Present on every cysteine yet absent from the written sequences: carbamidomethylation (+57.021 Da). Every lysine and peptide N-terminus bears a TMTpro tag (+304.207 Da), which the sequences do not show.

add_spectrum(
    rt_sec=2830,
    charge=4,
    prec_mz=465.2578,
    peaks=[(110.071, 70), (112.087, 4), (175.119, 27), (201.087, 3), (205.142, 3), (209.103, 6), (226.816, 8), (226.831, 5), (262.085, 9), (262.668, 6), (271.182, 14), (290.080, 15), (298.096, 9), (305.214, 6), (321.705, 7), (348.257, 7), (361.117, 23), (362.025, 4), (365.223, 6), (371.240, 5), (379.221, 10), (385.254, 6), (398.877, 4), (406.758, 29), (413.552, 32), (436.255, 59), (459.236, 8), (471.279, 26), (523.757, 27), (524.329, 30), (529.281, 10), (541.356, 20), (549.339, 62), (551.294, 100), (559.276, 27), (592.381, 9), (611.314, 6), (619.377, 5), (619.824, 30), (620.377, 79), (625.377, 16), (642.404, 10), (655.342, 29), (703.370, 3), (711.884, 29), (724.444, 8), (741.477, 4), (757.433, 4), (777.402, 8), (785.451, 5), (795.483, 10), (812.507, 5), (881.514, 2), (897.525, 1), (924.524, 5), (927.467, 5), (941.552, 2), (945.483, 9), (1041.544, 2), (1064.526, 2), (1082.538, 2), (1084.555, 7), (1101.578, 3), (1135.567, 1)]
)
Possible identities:
- MLAHCEAVTPIRR (99%)
PTMs: only the fixed ones | Formula: C73[13C]7H137N23[15N]2O21S2 | Error: -0.9 ppm | Intensity explained: 90% | Cleavages seen: 10 of 12 | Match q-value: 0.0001 | Precursor neutral mass: 1857.002 Da
Peak annotations:
* 110.071 = immonium H
* 112.087 = immonium R-NH3
* 175.119 = y1
* 201.087 = int. EA
* 209.103 = int. AH
* 262.085 = int. CE-CO
* 262.668 = y4-NH3^2
* 271.182 = y4^2
* 290.080 = int. CE
* 298.096 = int. HC
* 305.214 = intact tag
* 321.705 = y5^2
* 361.117 = int. CEA
* 371.240 = y6^2
* 379.221 = b4^2
* 406.758 = y7^2
* 413.552 = y10^3
* 436.255 = b1
* 459.236 = b5^2
* 471.279 = y8^2
* 523.757 = b6^2
* 524.329 = y4-NH3
* 541.356 = y4
* 549.339 = b2
* 551.294 = y9^2
* 559.276 = b7^2
* 592.381 = a3
* 611.314 = y10-NH3^2
* 619.824 = y10^2
* 620.377 = b3
* 625.377 = y5-NH3
* 642.404 = y5
* 655.342 = y11^2
* 703.370 = y12-NH3^2
* 711.884 = y12^2
* 724.444 = y6-NH3
* 741.477 = y6
* 757.433 = b4
* 795.483 = y7-NH3
* 812.507 = y7
* 924.524 = y8-NH3
* 941.552 = y8
* 1084.555 = y9-NH3
* 1101.578 = y9

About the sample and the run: Protease: trypsin. The data come from Orbitrap Fusion Lumos.